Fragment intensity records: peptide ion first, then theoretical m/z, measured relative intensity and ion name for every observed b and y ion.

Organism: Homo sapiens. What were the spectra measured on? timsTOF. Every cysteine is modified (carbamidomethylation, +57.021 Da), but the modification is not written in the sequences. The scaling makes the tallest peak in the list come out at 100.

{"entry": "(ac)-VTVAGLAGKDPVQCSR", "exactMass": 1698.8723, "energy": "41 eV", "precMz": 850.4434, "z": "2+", "mass_to_charge": [243.134, 342.202, 413.239, 470.261, 550.240, 583.345, 654.382, 746.361, 861.388, 954.525, 989.483, 1046.505, 1117.542, 1287.647, 1558.801], "int": [37, 67, 45, 99, 48, 29, 46, 100, 45, 69, 39, 25, 64, 36, 28], "ann": ["b2", "b3", "b4", "b5", "y4", "b6", "b7", "y6", "y7", "b10", "y8", "y9", "y10", "y12", "y15"]}

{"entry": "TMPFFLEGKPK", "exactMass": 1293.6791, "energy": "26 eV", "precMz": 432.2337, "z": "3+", "mass_to_charge": [244.166, 429.282, 477.217, 483.276, 531.803, 558.325, 624.285, 671.409, 818.477, 965.545], "int": [50, 58, 22, 91, 83, 50, 23, 100, 39, 63], "ann": ["y2", "y4", "b4", "y8^2", "y9^2", "y5", "b5", "y6", "y7", "y8"]}

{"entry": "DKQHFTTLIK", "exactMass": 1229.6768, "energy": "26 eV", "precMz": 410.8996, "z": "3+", "mass_to_charge": [260.197, 429.709, 474.329, 486.251, 509.247, 542.793, 558.332, 575.376, 656.315, 722.445, 757.363, 858.410, 859.504, 971.495], "int": [66, 100, 58, 72, 85, 39, 85, 54, 37, 25, 44, 38, 43, 49], "ann": ["y2", "b7^2", "y4", "b8^2", "b4", "b9^2", "y9^2", "y5", "b5", "y6", "b6", "b7", "y7", "b8"]}

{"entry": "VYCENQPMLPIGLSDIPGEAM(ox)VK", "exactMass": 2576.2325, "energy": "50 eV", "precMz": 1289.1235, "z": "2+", "mass_to_charge": [464.254, 747.371, 794.314, 1022.407, 1135.491, 1232.619, 1345.628, 1442.756], "int": [77, 100, 39, 26, 48, 50, 40, 30], "ann": ["y4", "y7", "b6", "b8", "b9", "y12", "b11", "y14"]}

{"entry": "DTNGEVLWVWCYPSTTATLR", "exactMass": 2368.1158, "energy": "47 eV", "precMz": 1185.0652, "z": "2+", "mass_to_charge": [288.203, 460.288, 517.189, 561.336, 616.257, 729.341, 846.468, 915.421, 1009.531, 1014.489, 1169.562, 1200.568, 1355.641, 1454.710, 1620.715], "int": [67, 77, 46, 77, 89, 52, 70, 71, 55, 63, 64, 100, 45, 27, 22], "ann": ["y2", "y4", "b5", "y5", "b6", "b7", "y8", "b8", "y9", "b9", "y10", "b10", "y11", "y12", "b13"]}

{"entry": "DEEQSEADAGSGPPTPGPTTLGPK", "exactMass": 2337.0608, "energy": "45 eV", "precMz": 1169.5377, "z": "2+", "mass_to_charge": [515.319, 718.253, 789.290, 867.493, 904.317, 975.354, 1162.647, 1176.429], "int": [87, 58, 34, 100, 63, 44, 68, 47], "ann": ["y5", "b6", "b7", "y9", "b8", "b9", "y12", "b12"]}

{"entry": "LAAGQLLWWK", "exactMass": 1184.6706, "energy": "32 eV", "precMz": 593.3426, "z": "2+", "mass_to_charge": [333.192, 441.246, 519.271, 554.330, 632.355, 667.414, 745.440, 873.498, 930.520, 1001.557, 1072.594], "int": [77, 58, 92, 40, 66, 25, 35, 18, 70, 100, 43], "ann": ["y2", "b5", "y3", "b6", "y4", "b7", "y5", "y6", "y7", "y8", "y9"]}

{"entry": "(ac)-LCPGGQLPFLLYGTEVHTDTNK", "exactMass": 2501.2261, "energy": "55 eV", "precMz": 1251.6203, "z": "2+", "mass_to_charge": [362.203, 470.207, 655.287, 715.337, 768.371, 1012.492, 1101.517, 1125.576, 1264.580], "int": [59, 53, 51, 100, 51, 49, 32, 66, 35], "ann": ["y3", "b4", "b6", "y6", "b7", "b9", "y10", "b10", "y11"]}